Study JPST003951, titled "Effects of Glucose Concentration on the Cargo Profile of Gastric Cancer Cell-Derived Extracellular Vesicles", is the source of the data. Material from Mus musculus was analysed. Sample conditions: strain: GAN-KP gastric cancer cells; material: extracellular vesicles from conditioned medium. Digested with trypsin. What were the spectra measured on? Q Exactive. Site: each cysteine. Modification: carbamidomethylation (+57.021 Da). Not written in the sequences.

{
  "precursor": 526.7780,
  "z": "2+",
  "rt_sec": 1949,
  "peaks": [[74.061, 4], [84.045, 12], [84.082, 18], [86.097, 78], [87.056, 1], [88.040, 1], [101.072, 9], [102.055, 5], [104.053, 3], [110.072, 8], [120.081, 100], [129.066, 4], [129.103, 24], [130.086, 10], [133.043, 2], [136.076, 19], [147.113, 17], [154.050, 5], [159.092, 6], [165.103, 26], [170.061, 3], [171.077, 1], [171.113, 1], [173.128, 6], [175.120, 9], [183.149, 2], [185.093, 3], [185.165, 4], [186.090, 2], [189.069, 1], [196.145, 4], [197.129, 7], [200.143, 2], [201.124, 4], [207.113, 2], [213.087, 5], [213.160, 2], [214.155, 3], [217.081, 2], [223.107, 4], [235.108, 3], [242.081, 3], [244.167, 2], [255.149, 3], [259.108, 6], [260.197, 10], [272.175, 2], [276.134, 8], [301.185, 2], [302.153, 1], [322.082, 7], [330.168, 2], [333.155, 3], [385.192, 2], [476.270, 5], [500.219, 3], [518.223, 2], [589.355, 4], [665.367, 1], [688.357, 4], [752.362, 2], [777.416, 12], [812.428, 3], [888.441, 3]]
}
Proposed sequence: FQGMISELK (confidence 99%)
PTMs: none
Explained intensity: 67%
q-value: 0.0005
Protein match: Collagen alpha-1(XVIII) chain (Col18a1, P39061)
Observed mass: 1051.541 Da
Order not shown by the fragments: F1-Q2, S6-E7
Matched peaks: {"120.081": "immonium F", "86.097": "immonium L/I", "129.103": "y1-H2O", "84.082": "immonium K-NH3", "147.113": "y1", "777.416": "y7", "84.045": "immonium E-H2O", "260.197": "y2", "130.086": "y1-NH3", "101.072": "immonium Q", "276.134": "b2", "259.108": "b2-NH3", "173.128": "int IS-CO", "476.270": "y4", "102.055": "immonium E", "201.124": "int IS", "589.355": "y5", "104.053": "immonium M", "333.155": "b3", "330.168": "int ISE", "217.081": "int SE", "189.069": "int GM", "302.153": "int GMI"}